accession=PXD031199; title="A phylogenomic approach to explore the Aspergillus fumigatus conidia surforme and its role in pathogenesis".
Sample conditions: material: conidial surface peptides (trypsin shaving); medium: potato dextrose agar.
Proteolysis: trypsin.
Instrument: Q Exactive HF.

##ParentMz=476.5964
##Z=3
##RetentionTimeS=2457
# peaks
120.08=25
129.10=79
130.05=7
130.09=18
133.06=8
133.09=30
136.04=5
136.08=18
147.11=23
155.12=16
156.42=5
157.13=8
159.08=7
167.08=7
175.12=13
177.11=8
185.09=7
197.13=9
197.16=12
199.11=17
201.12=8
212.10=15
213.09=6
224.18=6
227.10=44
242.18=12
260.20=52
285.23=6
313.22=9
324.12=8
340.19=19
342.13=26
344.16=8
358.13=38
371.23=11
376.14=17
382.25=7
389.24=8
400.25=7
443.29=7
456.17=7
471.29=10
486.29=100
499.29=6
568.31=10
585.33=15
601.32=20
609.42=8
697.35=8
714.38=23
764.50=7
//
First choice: KIASANEIDPELK (confidence 0.99)
PTMs: none
Formula: C62H106N16O22
Monoisotopic mass: 1426.7668 Da
Precursor mass error: +0.4 ppm
Intensity explained: 66%
Bond coverage: 11 of 12
Peak assignments:
| m/z | ion |
|---|---|
| 129.10 | y1-H2O |
| 130.09 | y1-NH3 |
| 147.11 | y1 |
| 159.08 | int AS |
| 185.09 | int DP-CO |
| 199.11 | int PE-CO |
| 213.09 | int DP |
| 224.18 | b2-H2O |
| 227.10 | int PE |
| 242.18 | b2 |
| 260.20 | y2 |
| 285.23 | a3 |
| 313.22 | b3 |
| 324.12 | int DPE-H2O |
| 340.19 | int PEL |
| 342.13 | int DPE |
| 344.16 | int ASAN |
| 371.23 | y3-H2O |
| 382.25 | b4-H2O |
| 389.24 | y3 |
| 400.25 | b4 |
| 471.29 | b5 |
| 486.29 | y4 |
| 568.31 | b6-NH3 |
| 585.33 | b6 |
| 601.32 | y5 |
| 697.35 | b7-NH3 |
| 714.38 | b7 |